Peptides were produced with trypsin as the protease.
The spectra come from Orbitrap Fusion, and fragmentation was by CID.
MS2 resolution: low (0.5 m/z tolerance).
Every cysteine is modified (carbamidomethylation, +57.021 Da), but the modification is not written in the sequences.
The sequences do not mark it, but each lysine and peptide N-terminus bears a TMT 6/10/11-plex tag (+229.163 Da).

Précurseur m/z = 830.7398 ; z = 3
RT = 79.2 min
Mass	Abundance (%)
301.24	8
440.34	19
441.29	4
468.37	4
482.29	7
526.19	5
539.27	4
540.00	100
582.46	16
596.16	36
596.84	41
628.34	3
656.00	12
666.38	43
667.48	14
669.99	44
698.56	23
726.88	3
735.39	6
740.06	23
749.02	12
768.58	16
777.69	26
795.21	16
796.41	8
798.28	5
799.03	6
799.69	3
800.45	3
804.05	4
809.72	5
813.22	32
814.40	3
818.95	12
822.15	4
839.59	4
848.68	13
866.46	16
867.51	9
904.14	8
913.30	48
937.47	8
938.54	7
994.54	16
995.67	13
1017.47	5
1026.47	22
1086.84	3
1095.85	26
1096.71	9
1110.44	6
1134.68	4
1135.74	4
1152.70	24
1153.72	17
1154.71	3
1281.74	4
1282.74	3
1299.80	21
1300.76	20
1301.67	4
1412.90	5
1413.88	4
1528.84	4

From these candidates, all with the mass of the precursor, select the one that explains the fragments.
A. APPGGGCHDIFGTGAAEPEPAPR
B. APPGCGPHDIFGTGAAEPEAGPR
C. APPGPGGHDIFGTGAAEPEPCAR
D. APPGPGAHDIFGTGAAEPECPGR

APPGGGCHDIFGTGAAEPEPAPR, choice A. In terms of matched b and y ions, the counts are 23 for A, 6 for B, 4 for C and 4 for D.

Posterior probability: 99%
Peak assignments:
440.34	y4
866.46	y8
937.47	y9
994.54	y10
1152.70	y12
1299.80	y13
1412.90	y14
1095.85	y22++
301.24	b1
482.29	b8++
540.00	b9++
596.16	b10++
669.99	b11++
749.02	b13++
777.69	b14++
813.22	b15++
848.68	b16++
1026.47	b19++
1134.68	y12-H2O
1281.74	y13-H2O
740.06	b13-H2O++
768.58	b14-H2O++
804.05	b15-H2O++
839.59	b16-H2O++
666.38	y6 or b6
698.56	b12++ or y21+++
913.30	y17++ or b17++
441.29	y4 isotope
867.51	y8 isotope
995.67	y10 isotope
1153.72	y12 isotope
1282.74	y13-H2O isotope
1300.76	y13 isotope
1413.88	y14 isotope